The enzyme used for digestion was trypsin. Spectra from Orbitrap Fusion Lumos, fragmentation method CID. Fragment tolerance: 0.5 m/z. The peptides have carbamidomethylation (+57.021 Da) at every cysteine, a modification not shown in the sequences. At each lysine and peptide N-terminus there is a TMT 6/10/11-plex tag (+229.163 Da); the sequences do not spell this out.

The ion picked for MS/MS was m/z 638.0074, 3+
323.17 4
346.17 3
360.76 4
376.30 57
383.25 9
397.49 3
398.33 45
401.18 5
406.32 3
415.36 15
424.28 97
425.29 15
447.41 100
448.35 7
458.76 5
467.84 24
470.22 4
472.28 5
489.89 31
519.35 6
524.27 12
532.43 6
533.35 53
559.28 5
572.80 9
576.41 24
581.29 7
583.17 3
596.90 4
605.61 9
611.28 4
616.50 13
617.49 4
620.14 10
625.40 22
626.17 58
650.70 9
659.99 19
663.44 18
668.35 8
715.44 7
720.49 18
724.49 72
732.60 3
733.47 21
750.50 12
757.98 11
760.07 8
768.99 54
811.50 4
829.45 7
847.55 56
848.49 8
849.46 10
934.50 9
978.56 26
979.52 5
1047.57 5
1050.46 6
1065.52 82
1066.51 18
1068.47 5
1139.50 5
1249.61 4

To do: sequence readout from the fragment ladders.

With a charge of 3+, the precursor at m/z 638.0074 amounts to 1911.000 Da as a neutral molecule.

y ladder as read from the C-terminus, with water plus a proton (19.018) as the base:
y1 376.30: +357.28 = K(+229.16)
y2 447.41: +71.11 = A
y3 576.41: +129.00 = E
y4 663.44: +87.03 = S
y5 750.50: +87.06 = S
y6 847.55: +97.05 = P
y7 934.50: +86.95 = S
MH+ exceeds the last y ion by 977.51, corresponding to a stretch that the mass alone does not identify

Starting from a proton (1.007), the b series reads from the N-terminus:
b2 398.33: +397.32 = a gap that may be A + P, after taking off the terminal +229.16 (this step gives no order)
b ion 720.49: +322.16 = a stretch that the mass alone does not identify
b ion 849.46: +128.97 = E
b ion 978.56: +129.10 = E
b ion 1065.52: +86.96 = S
b ion 1249.61: +184.09 = a gap that may be A + L/I, or P + S (this step gives no order)

Putting the steps together: (397.32 Da)(322.16 Da)EESPSSEAK. This is not a full sequence.

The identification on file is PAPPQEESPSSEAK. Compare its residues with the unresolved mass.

397.32: (+229.16)-PA, 397.253 by calculation
322.16: PPQ, 322.164 by calculation
Calculated mass 1910.999 Da; observed 1911.000 Da.

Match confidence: 99%
Marked peaks: 376.30 [y1], 447.41 [y2], 576.41 [y3], 663.44 [y4], 750.50 [y5], 847.55 [y6], 424.28 [y6++], 934.50 [y7], 467.84 [y7++], 532.43 [y8++], 596.90 [y9++], 757.98 [y12++], 398.33 [b2], 720.49 [b5], 849.46 [b6], 978.56 [b7], 489.89 [b7++], 1065.52 [b8], 533.35 [b8++], 1249.61 [b10], 625.40 [b10++], 768.99 [b13++], 829.45 [y6-H2O], 1047.57 [b8-H2O], 572.80 [b9-H2O++], 616.50 [b10-H2O++], 659.99 [b11-H2O++], 724.49 [b12-H2O++], 760.07 [b13-H2O++], 733.47 [b12++ or y5-NH3], 448.35 [y2 M+1], 848.49 [y6 M+1], 979.52 [b7 M+1], 1066.51 [b8 M+1]